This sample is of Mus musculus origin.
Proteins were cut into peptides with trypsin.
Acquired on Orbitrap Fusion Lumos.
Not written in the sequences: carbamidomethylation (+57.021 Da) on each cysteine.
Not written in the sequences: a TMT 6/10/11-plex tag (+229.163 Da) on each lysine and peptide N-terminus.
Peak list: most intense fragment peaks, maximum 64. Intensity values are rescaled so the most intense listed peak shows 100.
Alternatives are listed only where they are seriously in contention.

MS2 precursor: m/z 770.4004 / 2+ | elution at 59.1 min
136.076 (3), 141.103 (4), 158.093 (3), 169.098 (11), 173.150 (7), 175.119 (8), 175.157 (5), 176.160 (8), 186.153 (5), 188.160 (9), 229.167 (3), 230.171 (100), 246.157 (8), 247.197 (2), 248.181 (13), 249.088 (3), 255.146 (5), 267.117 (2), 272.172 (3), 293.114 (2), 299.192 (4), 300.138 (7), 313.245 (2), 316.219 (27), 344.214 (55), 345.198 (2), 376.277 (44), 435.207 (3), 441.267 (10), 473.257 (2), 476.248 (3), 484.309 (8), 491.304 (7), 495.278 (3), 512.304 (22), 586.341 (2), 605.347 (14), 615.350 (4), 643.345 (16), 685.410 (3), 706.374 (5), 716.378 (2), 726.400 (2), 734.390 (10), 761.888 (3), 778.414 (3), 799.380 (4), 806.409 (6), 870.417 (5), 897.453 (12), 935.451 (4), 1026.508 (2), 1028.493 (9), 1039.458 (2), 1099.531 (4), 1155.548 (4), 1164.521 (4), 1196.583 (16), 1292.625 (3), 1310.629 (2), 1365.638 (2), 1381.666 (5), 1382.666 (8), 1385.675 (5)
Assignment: NPAMYENDK
Conf.: firm
Runners-up: none in contention
Chemical formula: C61[13C]8H108N14[15N]2O21S
Theoretical neutral mass: 1538.7805 Da
Matched intensity: 73%
Cleavages seen: 8 of 8
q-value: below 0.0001
From protein: Cytochrome b-c1 complex subunit 8 (Uqcrq, Q9CQ69)
Protein positions: 74-82
Identified fragments:
mz,ion
136.076,imm(Y)
141.103,int PA-CO
169.098,int PA
230.171,intact tag
293.114,int YE
300.138,int PAM
316.219,a1
344.214,b1
376.277,y1
441.267,b2
484.309,a3
491.304,y2
495.278,b3-NH3
512.304,b3
605.347,y3
615.350,a4
643.345,b4
716.378,y4-H2O
734.390,y4
761.888,p-NH3^2
778.414,a5
806.409,b5
897.453,y5
935.451,b6
1028.493,y6
1099.531,y7
1164.521,b8
1196.583,y8